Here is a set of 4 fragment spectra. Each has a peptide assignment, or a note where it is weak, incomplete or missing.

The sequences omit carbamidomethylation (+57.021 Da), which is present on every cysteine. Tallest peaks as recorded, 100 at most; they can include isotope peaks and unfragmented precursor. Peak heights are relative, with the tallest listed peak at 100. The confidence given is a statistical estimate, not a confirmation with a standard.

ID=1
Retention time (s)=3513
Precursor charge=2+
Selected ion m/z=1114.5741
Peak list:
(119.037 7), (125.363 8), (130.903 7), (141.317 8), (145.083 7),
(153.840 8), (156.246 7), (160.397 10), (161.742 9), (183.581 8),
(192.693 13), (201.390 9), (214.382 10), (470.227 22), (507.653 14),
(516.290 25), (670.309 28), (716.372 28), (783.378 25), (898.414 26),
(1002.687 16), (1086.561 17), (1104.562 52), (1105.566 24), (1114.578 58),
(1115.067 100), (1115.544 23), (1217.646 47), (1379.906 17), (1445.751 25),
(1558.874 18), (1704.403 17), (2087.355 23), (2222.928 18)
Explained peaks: 1114.58 = p^2, 1104.56 = y11, 1217.65 = y12, 670.31 = b7, 716.37 = y7, 898.41 = b9, 1445.75 = y14, 516.29 = y5, 783.38 = b8, 1105.57 = y11 13C, 470.23 = b5, 1558.87 = y15, 1086.56 = y11-H2O
Best match: PGSLDAEIDLLSSTLAELNGGR (good, 90%)

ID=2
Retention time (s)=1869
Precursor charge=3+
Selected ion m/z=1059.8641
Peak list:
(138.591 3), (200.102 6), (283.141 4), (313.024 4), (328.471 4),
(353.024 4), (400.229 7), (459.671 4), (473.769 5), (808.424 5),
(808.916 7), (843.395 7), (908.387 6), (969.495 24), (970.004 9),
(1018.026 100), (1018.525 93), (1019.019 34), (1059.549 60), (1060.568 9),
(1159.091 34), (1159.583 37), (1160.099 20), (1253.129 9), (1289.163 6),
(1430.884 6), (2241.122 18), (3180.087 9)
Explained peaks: 1018.03 = y20^2, 1018.53 = y20^2 13C, 1159.58 = y23^2 13C, 1019.02 = y20^2 13C2, 1159.09 = y23^2, 969.50 = y19^2, 970.00 = y19^2 13C, 1253.13 = y25^2, 400.23 = y3, 200.10 = b2, 808.42 = y16^2, 283.14 = b3-H2O
Best match: AQTTAQASTPGQPPPQPQAPSHAAGQSALPQR as its M+1 isotope (tentative, 60%)

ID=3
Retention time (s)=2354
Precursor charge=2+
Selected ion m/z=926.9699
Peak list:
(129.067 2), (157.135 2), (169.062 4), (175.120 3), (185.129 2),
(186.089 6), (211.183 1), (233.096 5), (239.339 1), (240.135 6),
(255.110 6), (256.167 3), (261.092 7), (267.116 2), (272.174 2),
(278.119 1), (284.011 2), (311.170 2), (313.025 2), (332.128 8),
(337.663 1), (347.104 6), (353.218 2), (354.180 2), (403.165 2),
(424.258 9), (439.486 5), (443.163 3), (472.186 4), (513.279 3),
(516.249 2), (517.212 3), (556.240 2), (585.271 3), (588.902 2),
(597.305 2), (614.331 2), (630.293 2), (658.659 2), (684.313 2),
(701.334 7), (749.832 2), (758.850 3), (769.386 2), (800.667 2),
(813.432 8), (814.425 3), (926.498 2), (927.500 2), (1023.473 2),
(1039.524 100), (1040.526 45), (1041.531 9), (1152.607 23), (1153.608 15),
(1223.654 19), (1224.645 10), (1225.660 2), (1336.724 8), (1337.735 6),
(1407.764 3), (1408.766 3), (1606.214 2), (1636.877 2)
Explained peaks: 1039.52 = y10, 1040.53 = y10 13C, 1152.61 = y11, 1223.65 = y12, 1153.61 = y11 13C, 1041.53 = y10 13C2, 813.43 = y8, 1336.72 = y13, 701.33 = b7, 347.10 = b3, 1337.74 = y13 13C, 169.06 = b2-H2O, 513.28 = y5, 1407.76 = y14, 1408.77 = y14 13C, 814.43 = b8, 175.12 = y1, 256.17 = internal-ALA, 517.21 = b5, 684.31 = b7-NH3, 1023.47 = b10-NH3, 272.17 = y2, 630.29 = b6, 185.13 = internal-AL, 597.31 = y6-NH3, 157.14 = internal-AL-CO, 614.33 = y6
Best match: GQ[Deamidated]CVALALPEAQTGPSPR (firm, 99%)

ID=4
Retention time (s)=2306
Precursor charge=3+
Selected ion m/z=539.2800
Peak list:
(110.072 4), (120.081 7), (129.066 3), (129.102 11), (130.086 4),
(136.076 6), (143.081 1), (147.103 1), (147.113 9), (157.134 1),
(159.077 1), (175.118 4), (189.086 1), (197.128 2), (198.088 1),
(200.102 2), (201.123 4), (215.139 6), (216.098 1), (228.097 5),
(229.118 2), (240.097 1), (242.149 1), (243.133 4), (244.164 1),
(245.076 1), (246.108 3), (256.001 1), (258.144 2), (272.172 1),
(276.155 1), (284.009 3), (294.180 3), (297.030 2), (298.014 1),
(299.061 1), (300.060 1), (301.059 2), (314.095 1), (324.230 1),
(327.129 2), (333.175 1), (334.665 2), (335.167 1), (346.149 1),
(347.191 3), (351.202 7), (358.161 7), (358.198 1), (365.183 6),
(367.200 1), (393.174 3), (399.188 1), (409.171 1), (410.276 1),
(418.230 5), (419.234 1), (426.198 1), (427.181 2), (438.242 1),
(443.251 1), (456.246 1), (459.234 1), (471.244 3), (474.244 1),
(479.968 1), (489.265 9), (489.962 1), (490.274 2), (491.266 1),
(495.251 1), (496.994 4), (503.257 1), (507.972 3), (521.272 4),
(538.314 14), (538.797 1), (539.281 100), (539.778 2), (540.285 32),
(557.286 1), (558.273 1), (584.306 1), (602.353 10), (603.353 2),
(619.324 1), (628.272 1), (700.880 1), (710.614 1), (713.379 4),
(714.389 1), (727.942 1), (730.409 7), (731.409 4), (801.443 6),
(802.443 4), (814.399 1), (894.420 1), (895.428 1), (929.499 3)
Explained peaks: 129.10 = y1-H2O, 602.35 = y6, 489.27 = y5, 147.11 = y1, 730.41 = y7, 358.16 = b3, 215.14 = a2, 801.44 = y8, 418.23 = y4, 713.38 = y7-NH3, 802.44 = y8 13C, 130.09 = y1-NH3, 243.13 = b2, 731.41 = y7 13C, 347.19 = y3, 471.24 = b4, 929.50 = y9, 603.35 = y6 13C, 258.14 = y2-H2O, 558.27 = b5, 276.16 = y2, 814.40 = b7, 456.25 = y9-H2O^2, 443.25 = a4, 419.23 = y4 13C
Best match: IEDLSQQAQLAAAEK as its M+1 isotope (good, 85%) / IEDLSQ[Deamidated]QAQLAAAEK (speculative, 5%)

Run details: The sample was taken from Homo sapiens. The peptides come from proteins digested with trypsin. The technique used to fragment the peptides was HCD.